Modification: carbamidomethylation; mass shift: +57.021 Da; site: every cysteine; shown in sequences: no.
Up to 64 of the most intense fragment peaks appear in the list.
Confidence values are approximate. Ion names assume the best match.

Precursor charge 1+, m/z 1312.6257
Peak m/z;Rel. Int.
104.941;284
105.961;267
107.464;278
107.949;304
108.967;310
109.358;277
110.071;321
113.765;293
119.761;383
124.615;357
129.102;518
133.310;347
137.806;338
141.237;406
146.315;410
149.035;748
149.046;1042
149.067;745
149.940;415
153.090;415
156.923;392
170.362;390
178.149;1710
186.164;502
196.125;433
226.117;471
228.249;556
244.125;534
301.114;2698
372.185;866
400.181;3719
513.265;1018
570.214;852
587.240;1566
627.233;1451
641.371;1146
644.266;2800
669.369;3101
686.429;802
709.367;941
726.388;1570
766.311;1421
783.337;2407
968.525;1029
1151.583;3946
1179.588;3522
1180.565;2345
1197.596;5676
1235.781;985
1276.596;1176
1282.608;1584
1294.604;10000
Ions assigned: 226.117 [internal GPA], 301.114 [b4], 372.185 [a5], 400.181 [b5], 513.265 [b6], 587.240 [y6], 627.233 [y7-NH3], 641.371 [a7], 644.266 [y7], 669.369 [b7], 709.367 [b8-NH3], 726.388 [b8], 783.337 [y8-NH3], 1151.583 [a13], 1179.588 [b13], 1294.604 [prec-H2O]
Best hit: (+42.01)-SGGGVIRGPAGNND
Confidence in the match: 0.90
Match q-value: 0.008 | Protein: Serine/arginine-rich splicing factor 1 (SRSF1, Q07955) | Location: 2-15 | Protein's organism: Homo sapiens | Order not shown by the fragments: S1-G4, P9-N13

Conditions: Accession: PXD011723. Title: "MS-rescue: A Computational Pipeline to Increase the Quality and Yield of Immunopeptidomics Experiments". The sample was taken from Homo sapiens. Immunopeptidomics of the Jurkat T-cell leukemia line, in which HLA class I peptides were isolated after cell lysis with different detergents at concentrations above or below their critical micelle concentration. The data serve to test a computational pipeline that refines peptide-spectrum assignment using the HLA allele binding specificities of the cell line. Data were acquired on peptides that had not been treated with a protease. Spectra were acquired on Orbitrap Fusion Lumos.